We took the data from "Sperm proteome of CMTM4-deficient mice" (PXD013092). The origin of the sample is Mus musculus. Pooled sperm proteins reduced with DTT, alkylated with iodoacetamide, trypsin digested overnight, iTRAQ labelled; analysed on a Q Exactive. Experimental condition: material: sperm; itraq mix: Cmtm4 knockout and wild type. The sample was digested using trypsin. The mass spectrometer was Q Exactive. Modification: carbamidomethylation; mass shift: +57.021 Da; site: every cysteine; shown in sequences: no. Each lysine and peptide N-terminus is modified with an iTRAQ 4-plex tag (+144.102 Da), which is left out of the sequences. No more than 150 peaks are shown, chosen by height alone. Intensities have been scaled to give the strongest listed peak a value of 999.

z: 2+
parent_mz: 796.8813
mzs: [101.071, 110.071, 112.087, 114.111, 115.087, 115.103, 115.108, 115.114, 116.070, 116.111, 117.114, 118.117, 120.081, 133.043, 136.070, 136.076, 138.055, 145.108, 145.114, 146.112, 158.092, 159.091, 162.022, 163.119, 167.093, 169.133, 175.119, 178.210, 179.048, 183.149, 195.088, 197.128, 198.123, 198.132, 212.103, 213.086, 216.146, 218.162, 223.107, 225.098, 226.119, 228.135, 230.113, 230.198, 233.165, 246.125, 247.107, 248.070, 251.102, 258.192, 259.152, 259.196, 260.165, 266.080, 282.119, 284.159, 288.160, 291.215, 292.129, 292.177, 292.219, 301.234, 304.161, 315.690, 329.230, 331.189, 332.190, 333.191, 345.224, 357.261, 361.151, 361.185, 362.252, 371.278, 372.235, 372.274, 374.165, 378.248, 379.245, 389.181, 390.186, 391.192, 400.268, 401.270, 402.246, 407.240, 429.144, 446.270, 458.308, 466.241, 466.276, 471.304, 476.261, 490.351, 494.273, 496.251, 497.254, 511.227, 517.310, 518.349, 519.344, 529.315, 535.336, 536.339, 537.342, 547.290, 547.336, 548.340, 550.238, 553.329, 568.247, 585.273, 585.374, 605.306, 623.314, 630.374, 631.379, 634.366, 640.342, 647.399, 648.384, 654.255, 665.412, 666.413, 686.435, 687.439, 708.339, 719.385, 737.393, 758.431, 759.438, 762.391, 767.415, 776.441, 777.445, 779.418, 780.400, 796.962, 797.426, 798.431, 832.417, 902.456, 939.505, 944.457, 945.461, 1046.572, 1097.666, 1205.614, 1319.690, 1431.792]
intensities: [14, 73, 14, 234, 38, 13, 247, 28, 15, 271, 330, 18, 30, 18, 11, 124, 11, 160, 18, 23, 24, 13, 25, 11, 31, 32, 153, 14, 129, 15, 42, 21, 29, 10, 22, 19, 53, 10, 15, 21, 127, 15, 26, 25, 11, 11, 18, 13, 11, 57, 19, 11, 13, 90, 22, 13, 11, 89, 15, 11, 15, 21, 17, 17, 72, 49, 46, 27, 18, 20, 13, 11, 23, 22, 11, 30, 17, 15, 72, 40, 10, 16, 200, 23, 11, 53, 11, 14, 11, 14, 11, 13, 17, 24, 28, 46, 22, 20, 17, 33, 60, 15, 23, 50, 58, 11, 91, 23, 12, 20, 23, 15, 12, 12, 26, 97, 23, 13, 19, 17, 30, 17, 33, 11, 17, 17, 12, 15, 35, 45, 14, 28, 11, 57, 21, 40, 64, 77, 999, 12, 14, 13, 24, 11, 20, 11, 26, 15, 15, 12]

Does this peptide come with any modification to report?
No modifications to list.

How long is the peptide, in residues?
It has 12 residues.

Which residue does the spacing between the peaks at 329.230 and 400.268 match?
The residue matching the gap of 71.038 is alanine (A), residue mass 71.037.

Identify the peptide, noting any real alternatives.
* AIAFTQYPQYSC (99%)

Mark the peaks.
101.071 Imm-Q
114.111 tag reporter
115.103 tag reporter
115.108 tag reporter
115.114 tag reporter
116.111 tag reporter
117.114 tag reporter
118.117 tag reporter isotope
120.081 Imm-F
133.043 Imm-C(cam)
136.076 Imm-Y
145.108 whole tag
146.112 whole tag isotope
179.048 y1
216.146 b1
248.070 y2-H2O
266.080 y2
301.234 a2
329.230 b2
372.274 a3
389.181 int(QYP)
390.186 int(QYP) isotope
400.268 b3
401.270 b3 isotope
429.144 y3
519.344 a4
547.336 b4
548.340 b4 isotope
630.374 b5-H2O
631.379 b5-H2O isotope
648.384 b5
654.255 y5
758.431 b6-H2O
759.438 b6-H2O isotope
776.441 b6
777.445 b6 isotope
939.505 b7